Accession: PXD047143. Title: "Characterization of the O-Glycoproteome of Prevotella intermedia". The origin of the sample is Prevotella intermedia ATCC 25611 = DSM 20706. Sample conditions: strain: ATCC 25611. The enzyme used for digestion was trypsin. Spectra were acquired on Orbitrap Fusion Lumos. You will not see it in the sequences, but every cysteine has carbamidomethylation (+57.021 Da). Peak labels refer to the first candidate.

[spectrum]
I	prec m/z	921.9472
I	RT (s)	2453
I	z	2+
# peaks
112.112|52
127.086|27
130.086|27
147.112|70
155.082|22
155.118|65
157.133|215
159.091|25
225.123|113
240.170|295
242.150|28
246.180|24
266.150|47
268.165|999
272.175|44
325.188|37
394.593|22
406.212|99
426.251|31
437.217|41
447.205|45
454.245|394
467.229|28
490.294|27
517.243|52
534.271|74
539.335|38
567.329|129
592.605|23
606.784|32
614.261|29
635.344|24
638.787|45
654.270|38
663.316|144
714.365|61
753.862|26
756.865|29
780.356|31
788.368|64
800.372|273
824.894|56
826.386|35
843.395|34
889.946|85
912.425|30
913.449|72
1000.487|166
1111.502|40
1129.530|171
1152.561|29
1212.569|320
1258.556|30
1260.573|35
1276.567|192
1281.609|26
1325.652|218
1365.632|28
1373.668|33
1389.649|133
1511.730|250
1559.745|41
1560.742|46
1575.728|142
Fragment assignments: 147.112 y1 +K, 246.180 y2 +V, 406.212 y3 +C, 534.271 y4 +Q, 663.316 y5 +E, 800.372 y6 +H, 913.449 y7 +I, 1000.487 y8 +S, 1129.530 y9 +E, 1276.567 y10 +M(ox), 638.787 y10 2+, 1389.649 y11 +I, 1575.728 y12 +W, 788.368 y12 2+, 268.165 b2 +(+26)-LQ, 454.245 b3 +W, 567.329 b4 +I, 714.365 b5 +M(ox), 130.086 y1-NH3, 517.243 y4-NH3, 1212.569 y10-CH4SO, 1258.556 y10-H2O, 606.784 y10-CH4SO 2+, 1325.652 y11-CH4SO, 1511.730 y12-CH4SO, 437.217 b3-NH3, 826.386 b6-NH3, 912.425 b7-H2O, 112.112 a1, 240.170 a2, 426.251 a3, 539.335 a4, 889.946 p-CH4SO 2+, 447.205 WIM(ox) internal, 159.091 W immonium
Proposed sequence: (+26)-LQWIM(ox)ESIHEQCVK
Posterior probability: 0.85
Precursor mass error: -0.3 ppm
Backbone bonds with an ion: 12 of 13
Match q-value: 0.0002
Precursor neutral mass: 1841.880 Da